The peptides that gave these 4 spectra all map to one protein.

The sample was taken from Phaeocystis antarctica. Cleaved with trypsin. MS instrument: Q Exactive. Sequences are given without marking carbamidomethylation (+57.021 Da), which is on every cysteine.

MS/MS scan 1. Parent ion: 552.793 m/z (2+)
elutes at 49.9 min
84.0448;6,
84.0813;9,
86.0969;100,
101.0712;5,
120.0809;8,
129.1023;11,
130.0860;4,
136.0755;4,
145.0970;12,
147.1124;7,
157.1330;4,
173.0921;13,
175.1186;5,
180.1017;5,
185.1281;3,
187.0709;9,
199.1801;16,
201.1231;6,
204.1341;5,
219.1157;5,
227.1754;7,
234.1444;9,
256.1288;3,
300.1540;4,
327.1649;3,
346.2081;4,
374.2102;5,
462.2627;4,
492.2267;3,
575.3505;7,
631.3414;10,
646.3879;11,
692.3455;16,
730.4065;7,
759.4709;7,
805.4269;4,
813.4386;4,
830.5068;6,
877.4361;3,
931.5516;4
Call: EGLISLEESK
Match probability: 0.99
Annotation: y_1 at 147.1124, y_2 at 234.1444, y_4 at 492.2267, y_6 at 692.3455, y_7 at 805.4269, b_2 at 187.0709, b_3 at 300.1540, y_1-H2O at 129.1023, y_1-NH3 at 130.0860, internal-LI-CO at 199.1801, internal-IS at 201.1231, internal-LI at 227.1754, imm. E-H2O at 84.0448, imm. K-NH3 at 84.0813, imm. L/I at 86.0969

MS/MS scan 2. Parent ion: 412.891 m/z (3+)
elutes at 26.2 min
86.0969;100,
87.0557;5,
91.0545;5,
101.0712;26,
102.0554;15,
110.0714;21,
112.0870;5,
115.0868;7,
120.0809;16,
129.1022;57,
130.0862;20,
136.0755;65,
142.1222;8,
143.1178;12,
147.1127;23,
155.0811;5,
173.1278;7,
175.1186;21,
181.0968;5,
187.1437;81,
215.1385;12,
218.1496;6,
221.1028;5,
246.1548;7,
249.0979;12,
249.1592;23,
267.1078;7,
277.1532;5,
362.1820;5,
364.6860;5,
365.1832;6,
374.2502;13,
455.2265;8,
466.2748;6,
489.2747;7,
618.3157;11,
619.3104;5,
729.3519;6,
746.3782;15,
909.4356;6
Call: TILYQEDARK
Match probability: 0.99
Annotation: y_1 at 147.1127, y_3 at 374.2502, y_4 at 489.2747, y_5 at 618.3157, y_6 at 746.3782, y_7 at 909.4356, y_7++ at 455.2265, b_2 at 215.1385, y_1-H2O at 129.1022, y_1-NH3 at 130.0862, y_6-NH3 at 729.3519, y_6-H2O++ at 364.6860, y_6-NH3++ at 365.1832, a_2 at 187.1437, internal-LY-CO at 249.1592, internal-LY at 277.1532, imm. L/I at 86.0969, imm. Q at 101.0712, imm. E at 102.0554, imm. R-NH3 at 112.0870, imm. Y at 136.0755

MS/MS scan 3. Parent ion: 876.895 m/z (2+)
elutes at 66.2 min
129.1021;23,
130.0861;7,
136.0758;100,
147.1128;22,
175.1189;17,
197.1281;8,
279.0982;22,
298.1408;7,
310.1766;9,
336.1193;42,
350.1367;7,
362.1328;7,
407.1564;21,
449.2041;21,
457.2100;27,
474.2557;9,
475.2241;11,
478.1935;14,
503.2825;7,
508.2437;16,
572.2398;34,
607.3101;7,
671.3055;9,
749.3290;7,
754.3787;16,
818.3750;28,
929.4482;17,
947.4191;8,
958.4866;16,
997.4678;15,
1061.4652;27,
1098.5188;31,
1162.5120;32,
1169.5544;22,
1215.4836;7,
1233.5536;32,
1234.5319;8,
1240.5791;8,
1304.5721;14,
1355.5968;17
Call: IGYDAATNEFVDM[Oxidation]YK
Match probability: 0.99
Annotation: y_1 at 147.1128, y_2 at 310.1766, y_3 at 457.2100, y_4 at 572.2398, y_5 at 671.3055, y_6 at 818.3750, y_7 at 947.4191, y_8 at 1061.4652, y_9 at 1162.5120, y_10 at 1233.5536, y_11 at 1304.5721, b_4 at 449.2041, y_1-H2O at 129.1021, y_1-NH3 at 130.0861, y_4-CH4SO at 508.2437, y_5-CH4SO at 607.3101, y_6-CH4SO at 754.3787, y_8-CH4SO at 997.4678, y_9-CH4SO at 1098.5188, y_10-CH4SO at 1169.5544, y_11-CH4SO at 1240.5791, internal-YD at 279.0982, internal-GYD at 336.1193, internal-YDA at 350.1367, internal-GYDA at 407.1564, imm. Y at 136.0758

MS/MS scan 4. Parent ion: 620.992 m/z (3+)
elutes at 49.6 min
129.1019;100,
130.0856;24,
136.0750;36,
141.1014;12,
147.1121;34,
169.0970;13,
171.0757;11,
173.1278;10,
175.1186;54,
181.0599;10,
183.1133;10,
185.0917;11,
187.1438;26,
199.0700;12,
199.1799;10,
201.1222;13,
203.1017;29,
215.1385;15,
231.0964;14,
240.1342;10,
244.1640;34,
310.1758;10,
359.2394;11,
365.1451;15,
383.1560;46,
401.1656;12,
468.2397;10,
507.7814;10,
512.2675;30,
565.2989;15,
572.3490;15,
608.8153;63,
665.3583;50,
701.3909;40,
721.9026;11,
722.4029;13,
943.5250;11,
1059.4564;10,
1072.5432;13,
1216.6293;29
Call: ESTTIISDANKENVLAR
Match probability: 0.99
Annotation: y_1 at 175.1186, y_3 at 359.2394, y_5 at 572.3490, y_6 at 701.3909, y_8 at 943.5250, y_9++ at 507.7814, y_10++ at 565.2989, y_11 at 1216.6293, y_11++ at 608.8153, y_12++ at 665.3583, y_13++ at 721.9026, b_2-H2O at 199.0700, b_4-H2O at 401.1656, y_13++ iso1 at 722.4029

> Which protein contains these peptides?
Chaperonin GroEL (groEL, G9FI54).

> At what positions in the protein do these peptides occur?
TILYQEDARK (5-14), EGLISLEESK (172-181), ESTTIISDANKENVLAR (329-345), IGYDAATNEFVDMYK (478-492).

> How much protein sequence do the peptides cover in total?
They cover 10% of the protein, 52 of its 530 residues.